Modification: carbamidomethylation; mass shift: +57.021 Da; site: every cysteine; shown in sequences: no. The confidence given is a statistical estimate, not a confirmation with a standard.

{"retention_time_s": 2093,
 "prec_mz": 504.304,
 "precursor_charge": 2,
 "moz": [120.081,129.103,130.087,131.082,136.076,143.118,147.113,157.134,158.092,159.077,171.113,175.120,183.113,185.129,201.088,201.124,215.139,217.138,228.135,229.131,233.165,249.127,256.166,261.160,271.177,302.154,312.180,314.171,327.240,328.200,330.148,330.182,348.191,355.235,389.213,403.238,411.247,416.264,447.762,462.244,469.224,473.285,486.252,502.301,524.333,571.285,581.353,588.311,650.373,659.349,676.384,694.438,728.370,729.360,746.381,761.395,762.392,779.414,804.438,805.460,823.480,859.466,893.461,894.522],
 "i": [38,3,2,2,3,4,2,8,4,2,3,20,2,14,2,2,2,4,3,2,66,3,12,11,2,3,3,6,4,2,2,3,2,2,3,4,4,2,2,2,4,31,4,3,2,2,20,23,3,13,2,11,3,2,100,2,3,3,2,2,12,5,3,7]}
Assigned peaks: {"175.120": "y1", "312.180": "y2", "411.247": "y3", "524.333": "y4", "581.353": "y5", "694.438": "y6", "823.480": "y7", "894.522": "y8", "447.762": "y8²⁺", "185.129": "b2", "314.171": "b3", "158.092": "y1-NH3", "403.238": "y7-H2O²⁺", "157.134": "a2"}
Best candidate: LAELGLVHR
Reliability: very strong
Next best: nothing close
Calculated mass: 1006.5924 Da
Matched intensity: 22%
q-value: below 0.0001
Residues the ladder does not order: none
Probable co-eluting peptide: FISADGGIAR (2+), giving b2 261.160, b3 348.191, y4 416.264, y5 473.285, y6 588.311, y7 659.349, y8 746.381, y9 859.466

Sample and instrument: The sample comes from Moorella thermoacetica ATCC 39073. The sample: strain: ATCC 39073. Enzymatic digestion was performed using trypsin. Instrument and fragmentation method: Orbitrap Fusion Lumos, HCD.